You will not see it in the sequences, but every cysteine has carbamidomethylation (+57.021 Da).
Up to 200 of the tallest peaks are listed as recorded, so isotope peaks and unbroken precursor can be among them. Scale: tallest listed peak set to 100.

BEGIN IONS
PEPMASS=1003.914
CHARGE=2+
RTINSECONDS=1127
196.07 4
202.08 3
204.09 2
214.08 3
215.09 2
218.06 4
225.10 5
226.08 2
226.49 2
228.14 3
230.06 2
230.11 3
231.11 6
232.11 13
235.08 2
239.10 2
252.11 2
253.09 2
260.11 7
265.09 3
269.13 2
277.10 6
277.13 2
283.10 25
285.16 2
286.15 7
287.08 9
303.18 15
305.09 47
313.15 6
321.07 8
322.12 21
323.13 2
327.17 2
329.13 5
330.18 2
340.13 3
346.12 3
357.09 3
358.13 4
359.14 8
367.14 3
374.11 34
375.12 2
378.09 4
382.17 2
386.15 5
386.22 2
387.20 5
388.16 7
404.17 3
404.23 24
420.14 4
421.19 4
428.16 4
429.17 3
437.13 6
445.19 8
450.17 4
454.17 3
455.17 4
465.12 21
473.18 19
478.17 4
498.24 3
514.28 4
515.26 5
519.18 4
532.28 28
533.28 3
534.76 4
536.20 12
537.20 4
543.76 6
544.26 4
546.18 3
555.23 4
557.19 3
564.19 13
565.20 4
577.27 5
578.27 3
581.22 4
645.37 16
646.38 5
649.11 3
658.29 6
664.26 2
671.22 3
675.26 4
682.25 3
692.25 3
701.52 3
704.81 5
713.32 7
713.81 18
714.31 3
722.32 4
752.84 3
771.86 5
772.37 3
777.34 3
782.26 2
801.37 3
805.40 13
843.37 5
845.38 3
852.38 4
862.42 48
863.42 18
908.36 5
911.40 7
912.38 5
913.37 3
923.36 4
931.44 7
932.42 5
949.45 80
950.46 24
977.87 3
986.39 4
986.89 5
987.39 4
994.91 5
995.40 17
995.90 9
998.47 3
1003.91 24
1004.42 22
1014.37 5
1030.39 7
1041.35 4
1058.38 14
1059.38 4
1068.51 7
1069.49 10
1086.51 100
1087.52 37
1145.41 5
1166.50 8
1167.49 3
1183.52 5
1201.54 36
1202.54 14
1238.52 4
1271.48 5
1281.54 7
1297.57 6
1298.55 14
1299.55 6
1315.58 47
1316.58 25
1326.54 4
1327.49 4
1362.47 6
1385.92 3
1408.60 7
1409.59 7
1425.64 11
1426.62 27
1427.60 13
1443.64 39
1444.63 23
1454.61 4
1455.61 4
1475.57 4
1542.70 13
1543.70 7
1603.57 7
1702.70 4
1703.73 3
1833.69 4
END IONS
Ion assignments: 218.06 [int GC]; 225.10 [int HS]; 228.14 [int VQ]; 230.11 [int QT]; 232.11 [int CV-CO]; 253.09 [int DH]; 260.11 [int CV]; 277.10 [a3]; 286.15 [y2-NH3]; 287.08 [b3-H2O]; 303.18 [y2]; 305.09 [b3]; 321.07 [int CC]; 322.12 [int DHS-H2O]; 340.13 [int DHS]; 358.13 [int QND]; 367.14 [int NDH]; 378.09 [int GCC]; 386.22 [y3-H2O]; 387.20 [y3-NH3]; 388.16 [int CVQ]; 404.23 [y3]; 420.14 [int CCV]; 437.13 [a4]; 454.17 [int NDHS]; 465.12 [b4]; 514.28 [y4-H2O]; 515.26 [y4-NH3]; 532.28 [y4]; 534.76 [y9-H2O++]; 536.20 [a5]; 537.20 [a5 13C]; 543.76 [y9++]; 544.26 [y9++ 13C]; 546.18 [b5-H2O]; 564.19 [b5]; 645.37 [y5]; 646.38 [y5 13C]; 658.29 [y11++]; 664.26 [a6]; 692.25 [b6]; 713.32 [y12-H2O++]; 713.81 [y12-NH3++]; 722.32 [y12++]; 771.86 [y13++]; 805.40 [y6]; 843.37 [y14-NH3++]; 862.42 [y7]; 863.42 [y7 13C]; 931.44 [y8-H2O]; 932.42 [y8-NH3]; 949.45 [y8]; 950.46 [y8 13C]; 994.91 [precursor-H2O++]; 995.40 [precursor-NH3++]; 995.90 [precursor-NH3++ 13C]; 1003.91 [precursor++]; 1004.42 [precursor++ 13C]; 1030.39 [a9]; 1041.35 [b9-NH3]; 1058.38 [b9]; 1059.38 [b9 13C]; 1068.51 [y9-H2O]; 1069.49 [y9-NH3]; 1086.51 [y9]; 1087.52 [y9 13C]; 1145.41 [b10]; 1183.52 [y10-H2O]; 1201.54 [y10]; 1202.54 [y10 13C]; 1297.57 [y11-H2O]; 1298.55 [y11-NH3]; 1299.55 [y11-NH3 13C]; 1315.58 [y11]; 1316.58 [y11 13C]; 1362.47 [b12]; 1425.64 [y12-H2O]; 1426.62 [y12-NH3]; 1443.64 [y12]; 1444.63 [y12 13C]; 1542.70 [y13]; 1543.70 [y13 13C]
Proposed peptide: SGCCVQNDHSGCIQTQR
Certainty: 0.99
Runners-up: none
Mods: only the fixed ones
Elemental formula: C75H123N29O30S3
Share of listed intensity explained: 73%
Cleavages seen: 13 of 16
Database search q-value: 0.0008
Protein: Inactive rhomboid protein 2 (RHBDF2, Q6PJF5)
Protein positions: 497-513
Observed mass: 2005.813 Da
Order not shown by the fragments: S1-C3, Q16-R17

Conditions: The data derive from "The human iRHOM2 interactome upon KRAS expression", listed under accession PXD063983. The sample derives from Homo sapiens. Sample details: material: cells (anti-HA immunoprecipitate); genotype: HA-iRhom2 wild type; treatment: KRAS G12V expression; medium: DMEM high glucose with 10% FBS; extract: anti-HA pull-down, on-bead tryptic digest. enzyme=trypsin. Setup: Q Exactive, HCD.